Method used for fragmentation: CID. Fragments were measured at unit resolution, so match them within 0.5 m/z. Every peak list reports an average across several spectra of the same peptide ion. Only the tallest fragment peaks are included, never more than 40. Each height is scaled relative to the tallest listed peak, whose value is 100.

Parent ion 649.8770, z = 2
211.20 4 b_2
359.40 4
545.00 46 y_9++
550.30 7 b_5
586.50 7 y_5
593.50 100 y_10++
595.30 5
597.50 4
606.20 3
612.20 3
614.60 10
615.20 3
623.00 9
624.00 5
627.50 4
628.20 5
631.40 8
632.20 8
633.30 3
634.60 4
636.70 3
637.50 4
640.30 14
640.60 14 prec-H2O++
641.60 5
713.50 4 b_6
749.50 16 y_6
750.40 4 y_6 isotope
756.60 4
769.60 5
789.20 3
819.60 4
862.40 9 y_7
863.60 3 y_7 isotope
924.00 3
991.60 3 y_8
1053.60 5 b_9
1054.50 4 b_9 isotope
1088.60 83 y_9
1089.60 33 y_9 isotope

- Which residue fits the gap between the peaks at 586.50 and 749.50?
  The residue mass of tyrosine (Y) is 163.06, which matches the gap of 163.00.

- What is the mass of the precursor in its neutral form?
  1297.739 Da [(m/z − 1.00728) × 2].

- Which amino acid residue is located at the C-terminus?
  Arginine (R).

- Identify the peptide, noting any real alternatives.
  - LPPELYNLLAR | 99%

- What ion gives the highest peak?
  The ion y_10++ accounts for m/z 593.50: the last 10 residues (PPELYNLLAR), charge 2+.

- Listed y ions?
  y5, y6, y7, y8, y9 and y10.

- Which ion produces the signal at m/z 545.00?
  The m/z 545.00 peak is y_9++, meaning the last 9 residues (PELYNLLAR), charge 2+.